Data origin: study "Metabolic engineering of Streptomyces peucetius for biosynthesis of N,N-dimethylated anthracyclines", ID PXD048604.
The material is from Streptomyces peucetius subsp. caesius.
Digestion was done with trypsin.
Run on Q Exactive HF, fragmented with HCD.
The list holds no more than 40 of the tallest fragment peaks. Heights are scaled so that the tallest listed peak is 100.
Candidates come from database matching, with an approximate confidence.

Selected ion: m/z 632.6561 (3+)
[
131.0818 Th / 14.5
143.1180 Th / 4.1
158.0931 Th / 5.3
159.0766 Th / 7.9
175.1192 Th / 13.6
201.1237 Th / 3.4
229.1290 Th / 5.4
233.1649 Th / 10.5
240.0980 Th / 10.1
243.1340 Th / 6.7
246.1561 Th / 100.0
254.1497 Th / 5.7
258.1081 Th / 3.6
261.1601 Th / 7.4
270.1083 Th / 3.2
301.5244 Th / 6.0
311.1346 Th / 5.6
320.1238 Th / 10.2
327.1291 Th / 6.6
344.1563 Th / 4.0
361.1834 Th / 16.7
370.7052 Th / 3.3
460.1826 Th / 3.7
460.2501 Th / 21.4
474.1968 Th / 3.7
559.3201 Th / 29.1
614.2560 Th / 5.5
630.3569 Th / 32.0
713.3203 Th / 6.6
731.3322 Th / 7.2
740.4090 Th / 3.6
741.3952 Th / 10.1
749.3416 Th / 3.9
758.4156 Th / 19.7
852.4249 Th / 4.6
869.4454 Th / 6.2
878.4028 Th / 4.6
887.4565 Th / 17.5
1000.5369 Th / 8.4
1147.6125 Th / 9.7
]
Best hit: SAFGDATVFLEQAVVDAR
Conf.: 0.99
Runners-up: none
Mods: none; Intensity explained: 89%; Bond coverage: 11 of 17; Measured neutral mass: 1894.946 Da; Residues whose order the peaks leave open: S1-A2, F3-V8
Ion assignments: 175.1192 [y1 +R] | 246.1561 [y2 +A] | 361.1834 [y3 +D] | 460.2501 [y4 +V] | 559.3201 [y5 +V] | 630.3569 [y6 +A] | 758.4156 [y7 +Q] | 887.4565 [y8 +E] | 1000.5369 [y9 +L] | 1147.6125 [y10 +F] | 869.4454 [y16(2+)] | 159.0766 [b2 +SA] | 749.3416 [b8] | 158.0931 [y1-NH3] | 229.1290 [y2-NH3] | 344.1563 [y3-NH3] | 740.4090 [y7-H2O] | 741.3952 [y7-NH3] | 370.7052 [y7-H2O(2+)] | 460.1826 [b5-H2O] | 731.3322 [b8-H2O] | 878.4028 [b9-H2O] | 131.0818 [a2] | 201.1237 [internal TV] | 233.1649 [internal FL-CO] | 240.0980 [internal EQ-H2O] | 243.1340 [internal LE] | 258.1081 [internal EQ] | 261.1601 [internal FL] | 320.1238 [internal FGD]